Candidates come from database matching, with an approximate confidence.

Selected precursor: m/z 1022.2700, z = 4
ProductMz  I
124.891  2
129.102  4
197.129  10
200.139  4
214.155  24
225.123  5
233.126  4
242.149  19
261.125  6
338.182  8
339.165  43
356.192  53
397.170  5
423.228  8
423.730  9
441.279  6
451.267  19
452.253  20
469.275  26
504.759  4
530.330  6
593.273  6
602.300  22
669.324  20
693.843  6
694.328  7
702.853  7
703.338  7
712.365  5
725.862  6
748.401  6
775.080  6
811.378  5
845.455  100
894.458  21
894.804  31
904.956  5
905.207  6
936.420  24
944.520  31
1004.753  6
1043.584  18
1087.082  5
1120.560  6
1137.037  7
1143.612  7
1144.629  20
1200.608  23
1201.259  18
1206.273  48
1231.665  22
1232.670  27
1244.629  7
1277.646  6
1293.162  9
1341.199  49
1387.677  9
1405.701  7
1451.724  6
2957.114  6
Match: QINLPYFGQTNQPPSDIKPDGSSQQLSTVVPSMGTKPK via the M+1 peak
ID confidence: long shot, 35%
Next best: QINLPYFGQTNQ(+0.98)PPSDIKPDGSSQQLSTVVPSMGTKPK - long shot, 15%; QINLPYFGQTN(+0.98)QPPSDIKPDGSSQQLSTVVPSMGTKPK - long shot, 10%; QINLPYFGQ(+0.98)TNQPPSDIKPDGSSQQLSTVVPSMGTKPK - long shot, 10%
Precursor neutral mass: 4085.051 Da (M+1 peak)
Annotated peaks, assuming the first:
ion	m/z
y5+	530.330
y7+	748.401
y8+	845.455
y8++	423.228
y9+	944.520
y10+	1043.584
y11+	1144.629
y12+	1231.665
y23++	1200.608
y26++	1341.199
y26+++	894.458
y34+++	1206.273
b2+	242.149
b3+	356.192
b4+	469.275
y1-H2O+	129.102
b2-NH3+	225.123
b3-H2O+	338.182
b3-NH3+	339.165
b4-H2O+	451.267
b4-NH3+	452.253
b6-NH3+	712.365
b12-NH3+	1387.677
a2+	214.155
a4+	441.279
internal-VP	197.129
internal-PY-CO	233.126
internal-PY	261.125
internal-PPSD	397.170
internal-PYFGQ	593.273
y8++ 13C	423.730
y12+ 13C	1232.670

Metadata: The specimen is from Homo sapiens. Protease for the digest: trypsin. The peptide ions were fragmented by HCD.